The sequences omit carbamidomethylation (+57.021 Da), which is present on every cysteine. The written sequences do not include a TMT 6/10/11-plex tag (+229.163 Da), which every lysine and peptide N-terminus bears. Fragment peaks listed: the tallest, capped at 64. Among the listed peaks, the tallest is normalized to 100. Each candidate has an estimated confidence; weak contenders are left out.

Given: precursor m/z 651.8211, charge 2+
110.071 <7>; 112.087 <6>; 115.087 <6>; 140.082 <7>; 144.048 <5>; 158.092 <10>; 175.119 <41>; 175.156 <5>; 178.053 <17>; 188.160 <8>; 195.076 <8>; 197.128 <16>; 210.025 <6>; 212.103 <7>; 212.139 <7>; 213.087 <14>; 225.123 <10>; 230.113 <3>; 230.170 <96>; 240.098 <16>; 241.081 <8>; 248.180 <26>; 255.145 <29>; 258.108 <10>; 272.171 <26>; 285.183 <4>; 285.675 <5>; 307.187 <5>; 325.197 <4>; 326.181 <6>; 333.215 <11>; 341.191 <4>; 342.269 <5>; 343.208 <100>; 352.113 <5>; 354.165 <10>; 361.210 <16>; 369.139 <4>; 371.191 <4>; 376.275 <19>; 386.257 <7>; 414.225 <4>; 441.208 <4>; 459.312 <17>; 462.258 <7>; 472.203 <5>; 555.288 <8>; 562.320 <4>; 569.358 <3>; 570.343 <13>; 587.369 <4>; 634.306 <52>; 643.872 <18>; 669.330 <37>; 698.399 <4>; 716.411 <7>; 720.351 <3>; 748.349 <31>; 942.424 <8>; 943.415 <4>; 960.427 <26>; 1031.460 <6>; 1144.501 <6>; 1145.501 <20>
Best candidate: MTGDNPDAPR
P(correct): 0.99
Precursor mass error: +3.0 ppm
Matched intensity: 61%
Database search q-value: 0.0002
Precursor neutral mass: 1301.628 Da
Order taken from the database: G3-D4, P6-D7
Fragment matches: y1 = 175.119, y2 = 272.171, y3 = 343.208, y5 = 555.288, y6 = 669.330, y9 = 942.424, b1 = 361.210, b2 = 462.258, b4 = 634.306, b5 = 748.349, b7 = 960.427, b8 = 1031.460, y1-17 = 158.092, y2-17 = 255.145, y3-18 = 325.197, y3-17 = 326.181, y4-17 = 441.208, a1 = 333.215, a5 = 720.351, internal-NP = 212.103, internal-PD = 213.087, immonium R-17 = 112.087, tag ion = 230.170

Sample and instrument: The enzyme used for digestion was trypsin.